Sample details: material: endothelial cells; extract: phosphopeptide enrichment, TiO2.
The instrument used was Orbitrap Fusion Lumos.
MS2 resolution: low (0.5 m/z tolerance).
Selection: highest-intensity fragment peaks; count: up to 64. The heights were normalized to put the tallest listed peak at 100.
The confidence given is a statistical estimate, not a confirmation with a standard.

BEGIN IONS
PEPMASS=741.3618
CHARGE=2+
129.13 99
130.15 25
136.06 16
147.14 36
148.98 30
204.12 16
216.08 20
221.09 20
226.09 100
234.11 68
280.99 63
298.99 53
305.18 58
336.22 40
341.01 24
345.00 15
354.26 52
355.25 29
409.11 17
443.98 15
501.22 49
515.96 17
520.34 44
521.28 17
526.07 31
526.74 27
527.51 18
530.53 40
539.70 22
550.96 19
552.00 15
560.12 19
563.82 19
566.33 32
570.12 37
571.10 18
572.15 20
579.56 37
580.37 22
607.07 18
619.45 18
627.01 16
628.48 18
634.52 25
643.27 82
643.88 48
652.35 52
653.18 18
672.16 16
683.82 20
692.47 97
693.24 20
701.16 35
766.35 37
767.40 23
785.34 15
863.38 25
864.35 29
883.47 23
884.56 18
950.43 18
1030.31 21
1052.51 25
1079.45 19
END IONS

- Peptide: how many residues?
  13 residues in total.

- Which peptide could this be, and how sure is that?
  KPKPS[Phospho]PVS[Phospho]PVASK, firm, 98%

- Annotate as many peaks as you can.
  226.09 b2+; 129.13 y1-H2O+; 692.47 precursor-H3PO4++; 234.11 y2+; 305.18 y3+; 354.26 b3+; 501.22 y5+; 520.34 b5-H3PO4+; 336.22 b3-H2O+; 766.35 y8-H3PO4+; 147.14 y1+; 864.35 y8+; 883.47 b8-H3PO4+; 216.08 y2-H2O+; 1079.45 b10-H3PO4+; 619.45 b12-H3PO4++; 521.28 b5-H3PO4+ iso1

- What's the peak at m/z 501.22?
  The ion observed at m/z 501.22 is y5+. It represents the last 5 residues (PVASK), charge 1+.

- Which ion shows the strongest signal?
  m/z 226.09: b2+, the first 2 residues (KP), charge 1+.

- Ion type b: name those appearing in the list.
  b2 and b3.

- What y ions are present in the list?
  y1, y2, y3, y5 and y8.